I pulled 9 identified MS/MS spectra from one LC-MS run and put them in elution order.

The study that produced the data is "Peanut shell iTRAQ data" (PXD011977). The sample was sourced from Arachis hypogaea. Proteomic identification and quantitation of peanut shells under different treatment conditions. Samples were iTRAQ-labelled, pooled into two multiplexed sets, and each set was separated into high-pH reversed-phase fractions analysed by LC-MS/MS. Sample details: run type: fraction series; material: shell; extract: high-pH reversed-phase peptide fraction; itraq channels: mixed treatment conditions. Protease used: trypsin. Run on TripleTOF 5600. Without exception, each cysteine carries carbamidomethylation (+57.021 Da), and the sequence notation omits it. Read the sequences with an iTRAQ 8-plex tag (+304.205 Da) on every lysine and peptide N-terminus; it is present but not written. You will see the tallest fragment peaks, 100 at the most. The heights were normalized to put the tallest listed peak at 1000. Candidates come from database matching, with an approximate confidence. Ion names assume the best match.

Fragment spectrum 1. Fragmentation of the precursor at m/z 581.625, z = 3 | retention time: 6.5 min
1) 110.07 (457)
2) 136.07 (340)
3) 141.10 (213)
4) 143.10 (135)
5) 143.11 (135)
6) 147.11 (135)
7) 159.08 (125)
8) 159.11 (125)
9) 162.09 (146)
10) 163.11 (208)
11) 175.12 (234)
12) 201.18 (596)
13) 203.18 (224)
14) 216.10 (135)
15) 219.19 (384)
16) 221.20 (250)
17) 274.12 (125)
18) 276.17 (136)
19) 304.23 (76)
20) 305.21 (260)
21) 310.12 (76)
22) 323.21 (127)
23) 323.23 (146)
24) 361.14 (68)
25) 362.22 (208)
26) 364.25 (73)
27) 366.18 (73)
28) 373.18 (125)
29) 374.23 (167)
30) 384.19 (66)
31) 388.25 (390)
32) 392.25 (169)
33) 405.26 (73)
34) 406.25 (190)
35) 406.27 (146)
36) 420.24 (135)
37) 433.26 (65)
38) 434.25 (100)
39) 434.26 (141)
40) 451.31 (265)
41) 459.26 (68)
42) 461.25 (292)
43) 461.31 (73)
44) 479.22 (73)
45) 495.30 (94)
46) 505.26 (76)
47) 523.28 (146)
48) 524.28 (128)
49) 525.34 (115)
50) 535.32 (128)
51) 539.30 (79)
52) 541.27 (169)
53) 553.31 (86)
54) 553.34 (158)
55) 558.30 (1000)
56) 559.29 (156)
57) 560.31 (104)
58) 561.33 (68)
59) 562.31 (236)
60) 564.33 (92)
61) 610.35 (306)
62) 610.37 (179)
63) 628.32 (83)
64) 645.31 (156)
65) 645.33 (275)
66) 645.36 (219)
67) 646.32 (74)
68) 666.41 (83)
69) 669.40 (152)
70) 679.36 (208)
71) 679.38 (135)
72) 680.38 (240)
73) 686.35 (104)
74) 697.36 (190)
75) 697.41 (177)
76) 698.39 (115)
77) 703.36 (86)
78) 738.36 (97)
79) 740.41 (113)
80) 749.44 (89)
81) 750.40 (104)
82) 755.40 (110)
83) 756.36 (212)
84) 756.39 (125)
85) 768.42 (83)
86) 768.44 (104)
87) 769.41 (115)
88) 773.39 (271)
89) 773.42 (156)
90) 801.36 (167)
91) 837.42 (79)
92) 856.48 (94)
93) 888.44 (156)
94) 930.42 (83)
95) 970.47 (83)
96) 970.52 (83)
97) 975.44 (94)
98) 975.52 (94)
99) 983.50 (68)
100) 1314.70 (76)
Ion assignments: y1 +R (175.12); y2 +T (276.17); y4 +AN (461.25); y5 +P (558.30); y6 +S (645.33); y7 +Q (773.39); y9 +SD (975.44); b1 +T (406.27); b3 +FG (610.35); b5 +SA (768.42); b7 +SD (970.47); y3-NH3 (373.18); y5-NH3 (541.27); y7-NH3 (756.36); y9-H2O++ (479.22); b2-H2O (535.32); b4-H2O (679.36); b5-H2O (750.40); b6-H2O (837.42); a2 (525.34); internal GSA (216.10); internal SASD (361.14); internal QSPA (384.19)
Proposed peptide: TFGSASDQSPANTR
Estimated probability: 0.99

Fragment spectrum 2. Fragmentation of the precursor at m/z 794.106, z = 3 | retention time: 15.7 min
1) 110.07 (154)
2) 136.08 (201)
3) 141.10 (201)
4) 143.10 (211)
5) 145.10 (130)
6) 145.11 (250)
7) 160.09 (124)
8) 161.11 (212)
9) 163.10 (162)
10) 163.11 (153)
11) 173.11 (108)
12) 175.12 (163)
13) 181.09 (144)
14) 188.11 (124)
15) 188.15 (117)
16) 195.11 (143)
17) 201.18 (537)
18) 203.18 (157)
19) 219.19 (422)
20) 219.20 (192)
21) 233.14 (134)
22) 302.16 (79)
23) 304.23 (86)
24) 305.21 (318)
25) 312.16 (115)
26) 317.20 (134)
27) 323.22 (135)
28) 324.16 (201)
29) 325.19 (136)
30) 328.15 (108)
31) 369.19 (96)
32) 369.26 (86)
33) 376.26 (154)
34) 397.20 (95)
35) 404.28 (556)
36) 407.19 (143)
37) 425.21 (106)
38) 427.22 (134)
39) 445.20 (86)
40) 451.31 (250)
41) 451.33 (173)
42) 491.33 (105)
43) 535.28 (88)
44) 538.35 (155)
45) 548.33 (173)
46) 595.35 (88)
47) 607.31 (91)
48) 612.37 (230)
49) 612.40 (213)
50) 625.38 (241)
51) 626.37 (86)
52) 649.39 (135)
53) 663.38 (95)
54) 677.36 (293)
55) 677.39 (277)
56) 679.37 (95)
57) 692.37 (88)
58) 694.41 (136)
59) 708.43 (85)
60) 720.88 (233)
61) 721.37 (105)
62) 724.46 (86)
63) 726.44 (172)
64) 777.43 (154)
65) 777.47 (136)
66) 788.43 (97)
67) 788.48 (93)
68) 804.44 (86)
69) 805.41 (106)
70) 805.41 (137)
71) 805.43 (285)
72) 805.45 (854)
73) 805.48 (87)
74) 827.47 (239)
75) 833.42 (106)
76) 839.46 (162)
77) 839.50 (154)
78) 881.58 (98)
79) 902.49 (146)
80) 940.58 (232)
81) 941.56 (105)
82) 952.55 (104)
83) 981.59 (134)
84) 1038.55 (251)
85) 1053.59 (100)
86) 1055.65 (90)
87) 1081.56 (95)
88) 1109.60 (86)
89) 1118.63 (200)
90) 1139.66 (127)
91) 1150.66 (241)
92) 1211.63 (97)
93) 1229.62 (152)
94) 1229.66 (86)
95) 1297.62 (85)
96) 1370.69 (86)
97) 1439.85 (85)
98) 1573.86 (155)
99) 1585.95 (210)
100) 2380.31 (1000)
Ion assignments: y1 +K (451.31); y2 +S (538.35); y3 +S (625.38); y4 +V (724.46); y6 +ID (952.55); y7 +T (1053.59); y8 +P (1150.66); y9++ +T (626.37); b1 +V (404.28); b3 +SG (548.33); b4 +E (677.39); b5 +Q (805.43); b6 +P (902.49); b9 +PET (1229.62); b9-H2O (1211.63); a5 (777.43); intact tag (305.21)
Proposed peptide: VSGEQPPETPTIDVSSK selected as M+1
Estimated probability: 0.90

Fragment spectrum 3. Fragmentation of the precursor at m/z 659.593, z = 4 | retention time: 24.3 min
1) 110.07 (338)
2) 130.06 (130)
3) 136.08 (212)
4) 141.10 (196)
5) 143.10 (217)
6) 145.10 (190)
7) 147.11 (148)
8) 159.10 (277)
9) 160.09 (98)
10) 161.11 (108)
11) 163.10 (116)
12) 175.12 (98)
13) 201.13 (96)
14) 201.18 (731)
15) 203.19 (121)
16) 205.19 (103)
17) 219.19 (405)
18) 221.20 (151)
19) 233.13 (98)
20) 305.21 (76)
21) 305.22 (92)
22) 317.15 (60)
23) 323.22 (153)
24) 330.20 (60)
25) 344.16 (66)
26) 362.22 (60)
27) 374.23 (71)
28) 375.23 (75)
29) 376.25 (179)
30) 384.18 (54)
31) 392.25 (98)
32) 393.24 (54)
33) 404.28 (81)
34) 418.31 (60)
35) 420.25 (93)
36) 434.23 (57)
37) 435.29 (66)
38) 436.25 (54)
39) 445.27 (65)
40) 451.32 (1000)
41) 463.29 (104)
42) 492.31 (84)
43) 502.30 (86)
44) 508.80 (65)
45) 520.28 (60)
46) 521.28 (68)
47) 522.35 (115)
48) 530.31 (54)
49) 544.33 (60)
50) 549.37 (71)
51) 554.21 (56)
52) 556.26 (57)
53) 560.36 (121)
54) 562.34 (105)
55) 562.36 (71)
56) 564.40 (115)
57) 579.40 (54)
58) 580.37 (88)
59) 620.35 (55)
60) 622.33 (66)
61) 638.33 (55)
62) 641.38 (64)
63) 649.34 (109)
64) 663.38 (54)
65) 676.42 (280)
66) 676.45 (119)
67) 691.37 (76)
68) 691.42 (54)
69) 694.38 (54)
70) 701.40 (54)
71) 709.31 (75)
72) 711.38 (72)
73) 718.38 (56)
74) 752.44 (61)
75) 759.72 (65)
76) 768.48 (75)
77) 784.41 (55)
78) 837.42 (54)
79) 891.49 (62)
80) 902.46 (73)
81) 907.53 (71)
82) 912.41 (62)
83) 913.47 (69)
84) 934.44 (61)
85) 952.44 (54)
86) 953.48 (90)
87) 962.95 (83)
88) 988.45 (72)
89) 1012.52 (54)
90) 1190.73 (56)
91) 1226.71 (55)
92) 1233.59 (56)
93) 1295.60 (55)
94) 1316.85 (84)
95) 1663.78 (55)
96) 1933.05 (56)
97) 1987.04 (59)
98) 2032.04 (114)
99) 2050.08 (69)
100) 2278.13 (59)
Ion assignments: y1 +K (451.32); y2 +L (564.40); y14 (1987.04); b1 +S (392.25); b3 +QE (649.34); b6 +SES (952.44); b9 +VED (1295.60); b13++ (934.44); b14++ +G (962.95); y10-NH3++ (784.41); b2-H2O (502.30); b12-H2O (1663.78); a2 (492.31)
Proposed peptide: SQESESVEDRETWGFLK
Estimated probability: 0.99

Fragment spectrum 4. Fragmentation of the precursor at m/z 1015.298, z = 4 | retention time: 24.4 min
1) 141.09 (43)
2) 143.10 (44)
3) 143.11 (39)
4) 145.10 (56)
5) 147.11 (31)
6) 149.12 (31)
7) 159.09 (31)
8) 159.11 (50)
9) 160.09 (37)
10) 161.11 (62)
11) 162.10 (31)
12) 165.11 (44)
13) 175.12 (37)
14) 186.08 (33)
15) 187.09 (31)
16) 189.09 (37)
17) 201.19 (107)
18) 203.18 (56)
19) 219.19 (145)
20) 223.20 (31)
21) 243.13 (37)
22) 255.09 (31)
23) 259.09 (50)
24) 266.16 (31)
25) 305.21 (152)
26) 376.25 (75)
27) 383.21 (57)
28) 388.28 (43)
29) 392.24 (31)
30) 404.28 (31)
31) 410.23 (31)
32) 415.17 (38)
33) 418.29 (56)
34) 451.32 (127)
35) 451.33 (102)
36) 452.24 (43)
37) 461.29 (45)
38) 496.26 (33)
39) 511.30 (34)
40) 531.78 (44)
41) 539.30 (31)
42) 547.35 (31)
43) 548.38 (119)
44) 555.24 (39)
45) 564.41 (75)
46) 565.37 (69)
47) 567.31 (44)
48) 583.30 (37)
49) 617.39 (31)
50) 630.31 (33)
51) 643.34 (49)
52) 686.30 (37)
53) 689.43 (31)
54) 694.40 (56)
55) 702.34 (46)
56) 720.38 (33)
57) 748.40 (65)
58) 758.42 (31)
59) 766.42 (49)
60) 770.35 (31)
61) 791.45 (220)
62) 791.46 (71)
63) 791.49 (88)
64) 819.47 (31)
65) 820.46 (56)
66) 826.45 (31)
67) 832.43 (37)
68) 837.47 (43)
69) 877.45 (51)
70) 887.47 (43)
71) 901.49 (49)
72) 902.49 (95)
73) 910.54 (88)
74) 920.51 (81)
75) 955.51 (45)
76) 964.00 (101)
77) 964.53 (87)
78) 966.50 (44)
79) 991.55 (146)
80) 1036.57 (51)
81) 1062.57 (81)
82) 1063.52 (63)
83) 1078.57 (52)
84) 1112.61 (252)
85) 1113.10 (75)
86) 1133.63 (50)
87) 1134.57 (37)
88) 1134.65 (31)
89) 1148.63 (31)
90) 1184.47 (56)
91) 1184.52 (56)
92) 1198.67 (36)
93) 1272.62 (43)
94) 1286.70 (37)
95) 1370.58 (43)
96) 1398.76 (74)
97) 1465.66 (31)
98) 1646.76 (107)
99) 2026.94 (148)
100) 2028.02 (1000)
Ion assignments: y1 +K (451.32); y3 +EN (694.40); y4 +P (791.46); y6++ +AE (496.26); y7 +S (1078.57); b1 +L (418.29); b4 +SEN (748.40); b6 +AT (920.51); b7 +A (991.55); b8 +A (1062.57); b9 +A (1133.63); b16++ (1112.61); b22++ (1398.76); y2-H2O (547.35); y5-NH3++ (452.24); b6-H2O (902.49); intact tag (305.21)
Proposed peptide: LSENATAAASTEVEIKPSETSAIASAEPENK
Estimated probability: 0.90

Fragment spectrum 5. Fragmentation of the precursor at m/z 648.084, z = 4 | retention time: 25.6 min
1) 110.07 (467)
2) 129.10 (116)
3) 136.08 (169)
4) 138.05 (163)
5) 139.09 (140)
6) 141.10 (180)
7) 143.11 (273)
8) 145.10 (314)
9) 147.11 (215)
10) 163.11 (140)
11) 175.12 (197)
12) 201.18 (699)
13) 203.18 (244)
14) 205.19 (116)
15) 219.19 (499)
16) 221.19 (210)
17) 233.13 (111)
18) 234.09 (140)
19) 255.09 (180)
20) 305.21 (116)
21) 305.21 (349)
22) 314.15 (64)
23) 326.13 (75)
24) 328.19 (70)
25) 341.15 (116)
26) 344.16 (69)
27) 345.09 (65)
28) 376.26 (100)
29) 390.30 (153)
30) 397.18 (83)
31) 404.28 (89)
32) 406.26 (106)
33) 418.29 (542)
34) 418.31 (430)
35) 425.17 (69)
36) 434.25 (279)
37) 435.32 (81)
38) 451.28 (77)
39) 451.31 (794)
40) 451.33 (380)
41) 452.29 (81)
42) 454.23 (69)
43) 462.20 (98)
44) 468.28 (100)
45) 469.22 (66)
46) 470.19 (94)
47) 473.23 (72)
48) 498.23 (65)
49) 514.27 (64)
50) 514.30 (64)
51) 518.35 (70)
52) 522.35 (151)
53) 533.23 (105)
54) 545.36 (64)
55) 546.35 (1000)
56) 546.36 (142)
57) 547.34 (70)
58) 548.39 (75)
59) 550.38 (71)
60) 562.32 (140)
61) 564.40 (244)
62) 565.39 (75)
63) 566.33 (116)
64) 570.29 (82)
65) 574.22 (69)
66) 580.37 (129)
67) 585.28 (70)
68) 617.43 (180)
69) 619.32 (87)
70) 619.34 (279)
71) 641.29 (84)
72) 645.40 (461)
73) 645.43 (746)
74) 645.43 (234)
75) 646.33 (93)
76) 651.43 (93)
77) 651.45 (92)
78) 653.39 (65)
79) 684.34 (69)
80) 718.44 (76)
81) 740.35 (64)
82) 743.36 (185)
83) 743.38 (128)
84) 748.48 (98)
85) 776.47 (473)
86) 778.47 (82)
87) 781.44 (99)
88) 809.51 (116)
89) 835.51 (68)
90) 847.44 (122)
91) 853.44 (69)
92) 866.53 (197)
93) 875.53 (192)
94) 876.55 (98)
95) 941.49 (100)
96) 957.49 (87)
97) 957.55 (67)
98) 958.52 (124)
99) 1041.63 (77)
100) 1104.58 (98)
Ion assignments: y1 +R (175.12); y5 (646.33); y6 +P (743.36); y8 +IT (957.49); y9 +F (1104.58); b1 +E (434.25); b2 +Q (562.32); b3 +G (619.34); b5 +VE (847.44); b11++ (743.38); a1 (406.26); immonium H (110.07); intact tag (305.21)
Proposed peptide: EQGVEIVDSSHFITPENVER
Estimated probability: 0.90

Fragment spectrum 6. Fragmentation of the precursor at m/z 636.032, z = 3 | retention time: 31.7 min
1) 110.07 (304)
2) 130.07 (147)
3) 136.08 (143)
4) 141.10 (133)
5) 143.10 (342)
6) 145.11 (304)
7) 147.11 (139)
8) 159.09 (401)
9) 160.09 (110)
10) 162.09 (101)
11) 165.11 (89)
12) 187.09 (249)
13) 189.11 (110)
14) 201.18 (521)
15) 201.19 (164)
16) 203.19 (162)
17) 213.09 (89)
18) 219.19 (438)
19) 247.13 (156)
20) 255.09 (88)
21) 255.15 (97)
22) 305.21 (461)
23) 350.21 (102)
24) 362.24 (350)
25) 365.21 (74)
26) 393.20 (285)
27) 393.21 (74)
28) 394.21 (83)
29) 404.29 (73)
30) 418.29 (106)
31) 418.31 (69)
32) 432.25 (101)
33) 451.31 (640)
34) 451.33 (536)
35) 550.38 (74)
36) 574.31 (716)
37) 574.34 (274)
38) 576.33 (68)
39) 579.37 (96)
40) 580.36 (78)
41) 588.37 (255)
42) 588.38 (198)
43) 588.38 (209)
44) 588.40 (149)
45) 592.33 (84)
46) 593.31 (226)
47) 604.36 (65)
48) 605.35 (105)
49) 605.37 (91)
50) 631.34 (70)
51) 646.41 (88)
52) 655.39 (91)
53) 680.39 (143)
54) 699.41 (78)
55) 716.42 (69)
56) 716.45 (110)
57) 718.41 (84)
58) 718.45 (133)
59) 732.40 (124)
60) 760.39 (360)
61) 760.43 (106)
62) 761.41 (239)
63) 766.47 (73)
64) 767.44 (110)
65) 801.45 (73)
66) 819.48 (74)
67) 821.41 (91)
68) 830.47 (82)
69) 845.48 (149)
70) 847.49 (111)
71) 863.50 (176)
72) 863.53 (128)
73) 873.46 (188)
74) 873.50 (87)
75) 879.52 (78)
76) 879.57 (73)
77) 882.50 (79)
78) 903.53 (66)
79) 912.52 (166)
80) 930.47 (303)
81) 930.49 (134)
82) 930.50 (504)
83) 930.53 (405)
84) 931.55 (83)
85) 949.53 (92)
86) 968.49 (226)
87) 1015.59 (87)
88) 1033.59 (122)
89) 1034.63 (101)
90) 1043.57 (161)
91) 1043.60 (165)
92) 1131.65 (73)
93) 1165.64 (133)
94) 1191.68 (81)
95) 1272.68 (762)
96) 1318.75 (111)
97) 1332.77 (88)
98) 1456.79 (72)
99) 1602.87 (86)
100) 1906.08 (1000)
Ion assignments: y1 +K (451.31); y2 +H (588.38); y3 +Q (716.45); y4 +F (863.50); y4++ (432.25); y6 +GI (1033.59); y8 +WI (1332.77); b1 +G (362.24); b3 +PD (574.31); b4 +W (760.39); b5 +I (873.46); b6 +G (930.50); b7 +I (1043.57); y3-NH3 (699.41); y3-NH3++ (350.21); a4 (732.40); a5 (845.48); precursor (1906.08); immonium H (110.07); immonium W (159.09); intact tag (305.21)
Proposed peptide: GPDWIGIFQHK
Estimated probability: 0.99

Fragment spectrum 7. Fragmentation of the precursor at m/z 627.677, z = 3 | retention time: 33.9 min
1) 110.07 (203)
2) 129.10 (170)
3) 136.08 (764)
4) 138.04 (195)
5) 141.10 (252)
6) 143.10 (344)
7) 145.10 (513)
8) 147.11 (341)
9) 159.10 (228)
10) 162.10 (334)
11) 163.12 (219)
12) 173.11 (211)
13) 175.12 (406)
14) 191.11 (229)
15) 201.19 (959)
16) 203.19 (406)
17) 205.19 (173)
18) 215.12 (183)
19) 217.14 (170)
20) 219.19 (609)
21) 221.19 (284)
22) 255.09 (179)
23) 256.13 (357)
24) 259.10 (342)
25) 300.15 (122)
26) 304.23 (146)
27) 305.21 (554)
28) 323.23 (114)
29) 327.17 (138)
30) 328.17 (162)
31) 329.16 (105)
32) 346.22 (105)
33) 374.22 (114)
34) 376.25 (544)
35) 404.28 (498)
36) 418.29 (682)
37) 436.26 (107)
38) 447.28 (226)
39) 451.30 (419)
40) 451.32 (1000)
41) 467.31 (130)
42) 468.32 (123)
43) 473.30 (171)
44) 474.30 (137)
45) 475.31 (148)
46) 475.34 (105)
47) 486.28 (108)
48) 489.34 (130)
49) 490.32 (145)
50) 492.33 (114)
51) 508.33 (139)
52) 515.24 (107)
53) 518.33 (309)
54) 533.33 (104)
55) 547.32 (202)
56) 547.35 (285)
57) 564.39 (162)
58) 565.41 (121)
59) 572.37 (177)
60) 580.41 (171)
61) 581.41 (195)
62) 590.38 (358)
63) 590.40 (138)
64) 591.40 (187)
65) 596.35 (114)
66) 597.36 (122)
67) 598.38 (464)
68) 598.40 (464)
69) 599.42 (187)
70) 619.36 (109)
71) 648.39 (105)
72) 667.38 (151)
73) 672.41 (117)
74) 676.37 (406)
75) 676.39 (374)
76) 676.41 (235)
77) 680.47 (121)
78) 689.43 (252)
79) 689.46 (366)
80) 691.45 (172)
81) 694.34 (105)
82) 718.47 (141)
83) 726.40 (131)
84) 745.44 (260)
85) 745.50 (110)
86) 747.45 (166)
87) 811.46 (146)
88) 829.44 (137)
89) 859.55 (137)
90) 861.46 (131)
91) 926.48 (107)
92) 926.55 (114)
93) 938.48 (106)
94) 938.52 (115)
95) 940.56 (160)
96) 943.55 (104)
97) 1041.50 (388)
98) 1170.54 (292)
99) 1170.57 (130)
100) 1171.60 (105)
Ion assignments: y1 +K (451.32); y2 +F (598.38); b1 +I (418.29); b3 +EE (676.39); b5 +YS (926.48); b6 +D (1041.50); b7 +E (1170.54); y5-NH3 (938.52); a3 (648.39); immonium Y (136.08); intact tag (305.21)
Proposed peptide: IEEYSDEIFK
Estimated probability: 0.99

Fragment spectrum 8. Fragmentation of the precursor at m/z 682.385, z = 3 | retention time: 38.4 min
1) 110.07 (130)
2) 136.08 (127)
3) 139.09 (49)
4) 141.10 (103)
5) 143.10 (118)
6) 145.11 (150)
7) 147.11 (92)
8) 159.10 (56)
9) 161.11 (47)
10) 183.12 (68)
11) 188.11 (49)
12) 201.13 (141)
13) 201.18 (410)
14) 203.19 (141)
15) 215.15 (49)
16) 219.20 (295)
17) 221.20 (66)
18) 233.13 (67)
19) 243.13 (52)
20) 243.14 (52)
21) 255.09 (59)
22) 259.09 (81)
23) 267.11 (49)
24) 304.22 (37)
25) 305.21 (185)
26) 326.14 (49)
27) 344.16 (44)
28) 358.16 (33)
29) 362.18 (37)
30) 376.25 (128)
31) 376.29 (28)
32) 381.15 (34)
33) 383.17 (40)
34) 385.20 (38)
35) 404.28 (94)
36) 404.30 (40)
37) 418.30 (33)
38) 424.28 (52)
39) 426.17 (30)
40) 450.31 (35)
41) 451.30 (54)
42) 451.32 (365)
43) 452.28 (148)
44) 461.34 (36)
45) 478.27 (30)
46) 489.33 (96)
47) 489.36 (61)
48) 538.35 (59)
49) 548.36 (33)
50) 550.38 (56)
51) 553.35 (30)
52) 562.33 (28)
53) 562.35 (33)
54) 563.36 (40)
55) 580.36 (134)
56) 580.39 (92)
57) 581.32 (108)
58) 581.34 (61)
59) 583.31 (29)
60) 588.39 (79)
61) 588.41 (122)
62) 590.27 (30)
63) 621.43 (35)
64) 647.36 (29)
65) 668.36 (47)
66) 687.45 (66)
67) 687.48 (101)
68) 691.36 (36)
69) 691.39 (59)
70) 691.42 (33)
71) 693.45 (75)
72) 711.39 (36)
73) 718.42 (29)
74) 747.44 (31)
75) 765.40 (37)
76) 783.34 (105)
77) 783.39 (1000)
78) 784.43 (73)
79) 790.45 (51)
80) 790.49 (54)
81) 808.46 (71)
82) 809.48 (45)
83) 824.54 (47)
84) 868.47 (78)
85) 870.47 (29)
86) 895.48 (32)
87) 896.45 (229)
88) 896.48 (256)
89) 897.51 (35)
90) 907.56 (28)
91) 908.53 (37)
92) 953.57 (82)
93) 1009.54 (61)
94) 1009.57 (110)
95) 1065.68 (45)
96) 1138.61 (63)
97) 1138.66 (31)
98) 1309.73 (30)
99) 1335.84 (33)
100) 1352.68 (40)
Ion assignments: y1 +K (451.32); y2 +E (580.36); y3 +L (693.45); y4 +D (808.46); b1 +F (452.28); b2 +E (581.32); b3 +S (668.36); b4 +D (783.39); b5 +I (896.45); b6 +I (1009.54); b7 +E (1138.61); b9 +VD (1352.68); y2-H2O (562.35); y4-H2O (790.45); a1 (424.28); a5 (868.47); intact tag (305.21)
Proposed peptide: FESDIIEVDLEK
Estimated probability: 0.99

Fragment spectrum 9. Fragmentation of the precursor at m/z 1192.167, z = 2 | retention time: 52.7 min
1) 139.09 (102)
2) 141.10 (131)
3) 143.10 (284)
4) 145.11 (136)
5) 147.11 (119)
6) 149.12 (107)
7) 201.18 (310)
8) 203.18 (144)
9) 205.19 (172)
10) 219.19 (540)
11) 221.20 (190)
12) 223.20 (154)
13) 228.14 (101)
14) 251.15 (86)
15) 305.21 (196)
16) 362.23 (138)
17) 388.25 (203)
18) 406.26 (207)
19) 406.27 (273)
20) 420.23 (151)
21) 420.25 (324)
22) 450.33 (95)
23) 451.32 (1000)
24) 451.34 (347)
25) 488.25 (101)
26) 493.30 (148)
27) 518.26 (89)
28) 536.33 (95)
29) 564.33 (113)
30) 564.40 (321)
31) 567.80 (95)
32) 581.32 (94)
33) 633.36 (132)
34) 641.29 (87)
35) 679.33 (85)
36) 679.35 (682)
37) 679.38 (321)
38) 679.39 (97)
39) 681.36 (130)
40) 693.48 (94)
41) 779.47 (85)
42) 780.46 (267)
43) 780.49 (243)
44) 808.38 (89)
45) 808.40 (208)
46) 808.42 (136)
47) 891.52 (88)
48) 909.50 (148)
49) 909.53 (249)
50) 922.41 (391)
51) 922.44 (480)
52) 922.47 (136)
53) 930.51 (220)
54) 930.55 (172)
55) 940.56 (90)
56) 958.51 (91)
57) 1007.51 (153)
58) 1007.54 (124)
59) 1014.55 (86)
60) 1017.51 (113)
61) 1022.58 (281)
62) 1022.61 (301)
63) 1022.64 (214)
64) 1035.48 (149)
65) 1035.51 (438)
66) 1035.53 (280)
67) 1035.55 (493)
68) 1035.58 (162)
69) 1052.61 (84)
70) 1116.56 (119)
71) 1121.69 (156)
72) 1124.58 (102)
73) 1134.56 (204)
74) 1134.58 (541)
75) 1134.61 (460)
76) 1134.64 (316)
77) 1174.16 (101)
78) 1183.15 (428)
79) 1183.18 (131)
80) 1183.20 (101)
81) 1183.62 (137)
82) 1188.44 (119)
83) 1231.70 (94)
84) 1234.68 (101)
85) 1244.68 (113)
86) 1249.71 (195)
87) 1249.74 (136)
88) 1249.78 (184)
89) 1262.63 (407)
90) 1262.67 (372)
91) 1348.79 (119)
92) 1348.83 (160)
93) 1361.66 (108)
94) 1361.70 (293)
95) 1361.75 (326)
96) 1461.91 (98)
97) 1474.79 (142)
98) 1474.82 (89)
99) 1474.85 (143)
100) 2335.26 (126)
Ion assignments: y1 +K (451.32); y2 +I (564.40); y4 +SE (780.46); y5 +E (909.53); y6 +L (1022.61); y7 +V (1121.69); y8 +Q (1249.74); y9 +V (1348.79); y10 +L (1461.91); b1 +T (406.26); b2 +S (493.30); b3 +A (564.33); b4 +D (679.35); b5 +E (808.40); b6 +N (922.44); b7 +L (1035.53); b8 +V (1134.58); b9 +Q (1262.67); b10 +V (1361.70); b11 +L (1474.79); y5-H2O (891.52); y8-H2O (1231.70); y11-H2O++ (779.47); b7-H2O (1017.51); a3 (536.33); a7 (1007.54); precursor-H2O++ (1183.15); intact tag (305.21)
Proposed peptide: TSADENLVQVLESEIK
Estimated probability: 0.99